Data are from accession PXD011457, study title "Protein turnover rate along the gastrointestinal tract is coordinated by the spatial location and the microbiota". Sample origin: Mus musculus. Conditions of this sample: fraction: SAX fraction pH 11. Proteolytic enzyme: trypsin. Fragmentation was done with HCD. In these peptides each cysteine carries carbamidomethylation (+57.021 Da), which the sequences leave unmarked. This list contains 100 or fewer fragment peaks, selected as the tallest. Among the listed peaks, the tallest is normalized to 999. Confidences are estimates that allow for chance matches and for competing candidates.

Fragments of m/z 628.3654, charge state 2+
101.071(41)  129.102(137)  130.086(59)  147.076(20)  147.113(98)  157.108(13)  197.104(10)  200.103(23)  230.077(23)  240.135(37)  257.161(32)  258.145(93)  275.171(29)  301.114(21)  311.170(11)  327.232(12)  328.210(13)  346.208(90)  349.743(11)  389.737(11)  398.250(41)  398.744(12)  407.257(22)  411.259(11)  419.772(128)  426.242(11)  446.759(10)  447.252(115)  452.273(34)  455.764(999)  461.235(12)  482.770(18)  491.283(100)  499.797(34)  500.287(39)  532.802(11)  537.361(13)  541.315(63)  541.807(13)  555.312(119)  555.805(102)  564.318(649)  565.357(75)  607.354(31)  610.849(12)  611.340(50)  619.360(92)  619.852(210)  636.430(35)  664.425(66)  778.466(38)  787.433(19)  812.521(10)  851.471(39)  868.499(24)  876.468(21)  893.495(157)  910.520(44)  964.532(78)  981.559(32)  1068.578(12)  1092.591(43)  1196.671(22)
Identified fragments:
101.071 imm Q
129.102 y1-H2O
130.086 y1-NH3
147.113 y1
197.104 b2-NH3
200.103 int. AQ
230.077 int. ND
257.161 y2-H2O
258.145 y2-NH3
275.171 y2
301.114 int. NDA
346.208 y3
389.737 b7-NH3²⁺
398.250 b7²⁺
446.759 b8-H2O²⁺
447.252 b8-NH3²⁺
452.273 b4-NH3
455.764 b8²⁺
461.235 y4
482.770 b9-NH3²⁺
491.283 b9²⁺
541.315 y10-H2O²⁺
555.312 b10²⁺
565.357 b5-NH3
619.360 precursor-H2O²⁺
619.852 precursor-NH3²⁺
664.425 b6-NH3
778.466 b7-NH3
787.433 y7
893.495 b8-NH3
910.520 b8
964.532 b9-NH3
981.559 b9
1092.591 b10-NH3
Likeliest peptide: RGRVLVNDAQK
Confidence in the match: 99%
Modified residues: none | Molecular formula: C52H94N20O16 | Precursor error: +0.5 ppm | Share of listed intensity explained: 68% | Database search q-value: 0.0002 | Species: Mus musculus | Stretches of unproven order: R1-V4, L5-N7